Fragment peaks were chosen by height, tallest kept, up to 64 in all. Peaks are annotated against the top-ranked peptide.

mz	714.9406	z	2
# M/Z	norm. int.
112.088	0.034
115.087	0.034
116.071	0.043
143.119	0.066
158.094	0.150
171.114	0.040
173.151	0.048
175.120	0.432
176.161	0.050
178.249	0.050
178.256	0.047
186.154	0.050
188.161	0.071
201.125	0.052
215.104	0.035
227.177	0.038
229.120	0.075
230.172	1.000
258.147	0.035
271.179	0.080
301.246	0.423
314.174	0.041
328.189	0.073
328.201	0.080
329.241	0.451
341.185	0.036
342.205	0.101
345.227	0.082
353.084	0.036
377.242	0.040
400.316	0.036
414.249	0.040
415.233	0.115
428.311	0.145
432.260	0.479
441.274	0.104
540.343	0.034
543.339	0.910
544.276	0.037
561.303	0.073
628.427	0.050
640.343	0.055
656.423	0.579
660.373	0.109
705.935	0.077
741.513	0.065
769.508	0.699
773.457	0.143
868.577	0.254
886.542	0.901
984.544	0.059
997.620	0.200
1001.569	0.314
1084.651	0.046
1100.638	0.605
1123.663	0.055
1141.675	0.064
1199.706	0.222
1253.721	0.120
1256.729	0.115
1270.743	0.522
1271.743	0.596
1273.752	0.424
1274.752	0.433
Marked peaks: 175.120 [y1], 345.227 [y3], 432.260 [y4], 561.303 [y5], 660.373 [y6], 773.457 [y7], 886.542 [y8], 1001.569 [y9], 1100.638 [y10], 329.241 [b1], 428.311 [b2], 543.339 [b3], 656.423 [b4], 769.508 [b5], 868.577 [b6], 997.620 [b7], 1084.651 [b8], 1141.675 [b9], 158.094 [y1-NH3], 271.179 [y2-NH3], 328.201 [y3-NH3], 414.249 [y4-H2O], 415.233 [y4-NH3], 544.276 [y5-NH3], 984.544 [y9-NH3], 1123.663 [b9-H2O], 301.246 [a1], 400.316 [a2], 628.427 [a4], 741.513 [a5], 705.935 [precursor-H2O^2+], 143.119 [internal GL-CO], 171.114 [internal GL], 201.125 [internal DL-CO], 215.104 [internal VD], 227.177 [internal LL], 229.120 [internal DL], 258.147 [internal SGL], 328.189 [internal VDL], 342.205 [internal DLL], 441.274 [internal VDLL], 112.088 [imm R-NH3], 230.172 [intact tag]
Top candidate: [TMT6plex]-VVDLLVESGLR - 0.99
Modified residues: a TMT 6/10/11-plex tag on the N-terminus
Formula: C61[13C]4H114N15[15N]O19
Precursor error: +8.1 ppm
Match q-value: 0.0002
Protein match: Cobalamin B12-binding domain protein (Dhaf_2929, B8FYM9)
Residues: 156-166
Taxon: Desulfitobacterium hafniense
Neutral mass: 1427.867 Da
Residues whose order the peaks leave open: none

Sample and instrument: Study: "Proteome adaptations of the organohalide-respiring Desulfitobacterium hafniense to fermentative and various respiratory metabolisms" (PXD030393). organism=Desulfitobacterium hafniense DCB-2. Recorded for this sample: strain: DCB-2; material: cells; extract: OFF-Gel peptide fraction; fraction: 02. The proteins underwent trypsin digestion. Tandem mass spectra were obtained on Orbitrap Fusion Lumos by means of HCD fragmentation.